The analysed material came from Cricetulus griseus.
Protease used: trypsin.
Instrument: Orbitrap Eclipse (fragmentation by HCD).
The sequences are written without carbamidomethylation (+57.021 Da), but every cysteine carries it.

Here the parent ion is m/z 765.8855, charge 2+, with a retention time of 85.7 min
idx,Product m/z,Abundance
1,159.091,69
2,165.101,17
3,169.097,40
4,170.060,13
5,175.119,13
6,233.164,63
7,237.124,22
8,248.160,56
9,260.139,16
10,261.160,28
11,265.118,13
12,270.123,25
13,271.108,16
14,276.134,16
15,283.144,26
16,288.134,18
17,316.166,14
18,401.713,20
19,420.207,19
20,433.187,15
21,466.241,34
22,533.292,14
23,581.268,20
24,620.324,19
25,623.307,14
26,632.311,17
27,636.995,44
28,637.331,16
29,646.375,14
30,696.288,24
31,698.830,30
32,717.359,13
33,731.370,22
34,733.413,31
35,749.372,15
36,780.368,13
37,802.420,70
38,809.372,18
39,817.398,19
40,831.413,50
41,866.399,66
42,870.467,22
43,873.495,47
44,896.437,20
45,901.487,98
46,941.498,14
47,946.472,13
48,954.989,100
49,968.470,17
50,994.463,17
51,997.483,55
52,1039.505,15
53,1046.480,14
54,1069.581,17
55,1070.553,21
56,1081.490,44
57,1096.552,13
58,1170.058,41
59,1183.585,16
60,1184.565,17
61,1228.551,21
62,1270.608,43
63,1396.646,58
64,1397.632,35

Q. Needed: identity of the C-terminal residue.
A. It is lysine (K).

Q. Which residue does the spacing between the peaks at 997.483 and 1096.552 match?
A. The separation is 99.069, consistent with valine (V) at residue mass 99.068.

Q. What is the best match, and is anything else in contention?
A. LFSSVTFETVGESK, confident, 99%

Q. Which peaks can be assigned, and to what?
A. [(233.16, "a2"), (997.48, "y9"), (1270.61, "y12"), (261.16, "b2"), (896.44, "y8"), (420.21, "y4"), (620.32, "y6"), (1183.59, "y11"), (749.37, "y7"), (1096.55, "y10")]
Further peaks fit a co-eluting peptide: QRPYSVAVPAFSQGLDDYGAR, 3+, precursor 766.38. Ions: y1 175.12, y4 466.24, y5 581.27, b5 632.31, b7 802.42, y8 866.40, b8 901.49, y9 994.46, b10 1069.58, y10 1081.49, y11 1228.55, y13 1396.65